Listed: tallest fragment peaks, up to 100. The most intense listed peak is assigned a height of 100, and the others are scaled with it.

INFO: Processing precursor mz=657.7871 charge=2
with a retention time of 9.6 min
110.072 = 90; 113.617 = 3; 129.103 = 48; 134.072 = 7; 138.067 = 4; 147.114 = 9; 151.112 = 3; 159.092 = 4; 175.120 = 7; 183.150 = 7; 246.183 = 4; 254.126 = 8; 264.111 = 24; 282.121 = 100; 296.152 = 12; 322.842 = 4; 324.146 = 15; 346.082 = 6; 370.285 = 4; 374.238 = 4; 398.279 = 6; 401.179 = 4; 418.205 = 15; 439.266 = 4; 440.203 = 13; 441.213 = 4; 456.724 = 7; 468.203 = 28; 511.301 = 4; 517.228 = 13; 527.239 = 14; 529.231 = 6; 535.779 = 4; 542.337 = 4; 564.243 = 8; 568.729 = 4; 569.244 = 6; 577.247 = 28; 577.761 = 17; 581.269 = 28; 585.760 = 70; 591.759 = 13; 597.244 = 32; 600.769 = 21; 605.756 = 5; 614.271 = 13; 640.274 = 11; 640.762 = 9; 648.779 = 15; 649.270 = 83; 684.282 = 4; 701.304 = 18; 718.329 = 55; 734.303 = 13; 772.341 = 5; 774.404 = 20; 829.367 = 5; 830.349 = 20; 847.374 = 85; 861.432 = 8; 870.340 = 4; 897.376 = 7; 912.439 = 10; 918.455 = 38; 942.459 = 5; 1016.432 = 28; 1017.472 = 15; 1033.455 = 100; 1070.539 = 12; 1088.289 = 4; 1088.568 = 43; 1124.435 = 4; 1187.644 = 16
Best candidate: SGHWEHYREN
Probability correct: 99%
Modified residues: none
Calculated mass: 1313.5537 Da
Error: +4.5 ppm
Cleavage: one end was not made by the enzyme
Order taken from the database: none
Peaks accounted for: 110.072 (imm. H), 159.092 (imm. W), 254.126 (a3+), 264.111 (b3-H2O+), 282.121 (b3+), 296.152 (internal HW-CO), 324.146 (internal HW), 401.179 (y3-NH3+), 418.205 (y3+), 440.203 (a4+), 468.203 (b4+), 517.228 (y7++), 527.239 (b8++), 564.243 (y4-NH3+), 577.247 (y8-NH3++), 581.269 (y4+), 585.760 (y8++), 591.759 (b9++), 597.244 (b5+), 605.756 (y9-NH3++), 614.271 (y9++), 648.779 (p-H2O++), 649.270 (p-NH3++), 701.304 (y5-NH3+), 718.329 (y5+), 734.303 (b6+), 829.367 (y6-H2O+), 830.349 (y6-NH3+), 847.374 (y6+), 897.376 (b7+), 1016.432 (y7-NH3+), 1033.455 (y7+)

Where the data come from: The sample originates from Desulfofundulus sp. TPOSR. Experimental condition: strain: TPOSR (DSM 110707); genome: GCF_011393055.1; material: cells; treatment: methanol (20 mM) as electron donor; time: mid-exponential phase. Protease: trypsin. The fragmentation method was HCD, and the measurements were made on Orbitrap Exploris 480.